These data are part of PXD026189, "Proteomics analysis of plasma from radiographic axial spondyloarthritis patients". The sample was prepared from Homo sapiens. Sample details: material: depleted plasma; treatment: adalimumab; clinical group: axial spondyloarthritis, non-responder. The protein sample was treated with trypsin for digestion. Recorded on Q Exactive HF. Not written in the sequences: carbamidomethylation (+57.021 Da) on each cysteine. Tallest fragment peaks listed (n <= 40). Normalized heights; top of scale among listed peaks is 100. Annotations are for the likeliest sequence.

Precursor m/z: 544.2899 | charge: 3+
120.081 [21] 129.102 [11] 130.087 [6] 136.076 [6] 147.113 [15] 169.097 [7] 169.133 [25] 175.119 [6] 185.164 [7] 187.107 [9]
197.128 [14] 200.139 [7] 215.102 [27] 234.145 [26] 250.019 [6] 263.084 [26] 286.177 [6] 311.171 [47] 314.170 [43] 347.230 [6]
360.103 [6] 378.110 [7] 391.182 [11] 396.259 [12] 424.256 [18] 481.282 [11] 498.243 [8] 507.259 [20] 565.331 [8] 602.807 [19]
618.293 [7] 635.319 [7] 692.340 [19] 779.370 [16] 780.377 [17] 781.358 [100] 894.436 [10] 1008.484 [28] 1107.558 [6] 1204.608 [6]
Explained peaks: [(169.133, "internal-PV-CO"), (175.119, "y1"), (187.107, "a2"), (197.128, "internal-PV"), (215.102, "b2"), (286.177, "a3"), (311.171, "internal-PVN"), (314.170, "b3"), (391.182, "y7++"), (424.256, "internal-IPVN"), (498.243, "y4"), (602.807, "y11++"), (781.358, "y7"), (894.436, "y8"), (1008.484, "y9"), (1107.558, "y10"), (1204.608, "y11")]
Leading candidate: VDVIPVNLPGEHGQ(+0.98)R - 95%
Modified residues: deamidation on Q14
Formula: C71H115N21O23
Bonds covered: 9 of 14
Source protein: Fibronectin (FN1, P02751)
Position in protein: 939-953
Stretches of unproven order: V1-D2, P9-E11, H12-Q14